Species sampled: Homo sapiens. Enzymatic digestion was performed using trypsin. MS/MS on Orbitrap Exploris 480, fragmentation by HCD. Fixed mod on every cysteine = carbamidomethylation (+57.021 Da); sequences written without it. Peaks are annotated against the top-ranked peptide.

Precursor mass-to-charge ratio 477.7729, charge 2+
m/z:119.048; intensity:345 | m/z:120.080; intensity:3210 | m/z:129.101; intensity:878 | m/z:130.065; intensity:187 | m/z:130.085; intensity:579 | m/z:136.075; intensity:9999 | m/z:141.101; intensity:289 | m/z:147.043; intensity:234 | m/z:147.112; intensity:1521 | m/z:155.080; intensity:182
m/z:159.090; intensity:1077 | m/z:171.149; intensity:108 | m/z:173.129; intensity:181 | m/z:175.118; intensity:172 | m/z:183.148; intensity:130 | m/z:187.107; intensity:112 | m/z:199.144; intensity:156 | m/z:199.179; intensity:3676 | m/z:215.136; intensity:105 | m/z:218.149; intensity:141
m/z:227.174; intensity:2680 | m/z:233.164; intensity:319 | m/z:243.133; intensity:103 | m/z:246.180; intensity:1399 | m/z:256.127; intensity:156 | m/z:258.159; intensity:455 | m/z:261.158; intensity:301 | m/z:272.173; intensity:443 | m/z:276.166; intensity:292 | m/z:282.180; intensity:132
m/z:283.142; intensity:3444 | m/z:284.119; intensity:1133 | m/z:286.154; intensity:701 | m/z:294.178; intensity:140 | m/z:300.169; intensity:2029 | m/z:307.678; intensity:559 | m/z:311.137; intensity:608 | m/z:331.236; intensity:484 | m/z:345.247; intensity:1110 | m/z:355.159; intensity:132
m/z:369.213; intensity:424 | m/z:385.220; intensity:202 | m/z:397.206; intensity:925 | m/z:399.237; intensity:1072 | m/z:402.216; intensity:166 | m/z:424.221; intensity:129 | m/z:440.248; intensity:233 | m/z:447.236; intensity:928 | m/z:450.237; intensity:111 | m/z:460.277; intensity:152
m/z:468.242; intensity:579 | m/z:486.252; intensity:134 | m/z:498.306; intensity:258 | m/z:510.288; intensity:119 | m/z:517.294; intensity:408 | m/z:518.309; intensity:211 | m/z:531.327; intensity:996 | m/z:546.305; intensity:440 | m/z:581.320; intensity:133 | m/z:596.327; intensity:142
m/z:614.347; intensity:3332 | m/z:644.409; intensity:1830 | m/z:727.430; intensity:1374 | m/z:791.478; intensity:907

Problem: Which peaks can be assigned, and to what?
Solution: 147.112 -> y1, 246.180 -> y2, 345.247 -> y3, 531.327 -> y4, 644.409 -> y5, 791.478 -> y6, 311.137 -> b2, 424.221 -> b3, 129.101 -> y1-H2O, 130.085 -> y1-NH3, 283.142 -> a2, 171.149 -> int VV-CO, 199.144 -> int VV, 233.164 -> int FL-CO, 258.159 -> int WV-CO, 261.158 -> int FL, 272.173 -> int LW-CO, 286.154 -> int WV, 300.169 -> int LW, 385.220 -> int WVV, 399.237 -> int LWV, 447.236 -> int FLW, 498.306 -> int LWVV, 546.305 -> int FLWV, 120.080 -> Imm-F, 136.075 -> Imm-Y, 159.090 -> Imm-W

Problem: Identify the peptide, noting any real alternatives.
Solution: YFLWVVK
Match confidence: confident, 99%

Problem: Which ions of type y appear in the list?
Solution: y1, y2, y3, y4, y5 and y6.

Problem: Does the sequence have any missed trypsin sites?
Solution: No.

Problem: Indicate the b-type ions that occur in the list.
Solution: b2 and b3.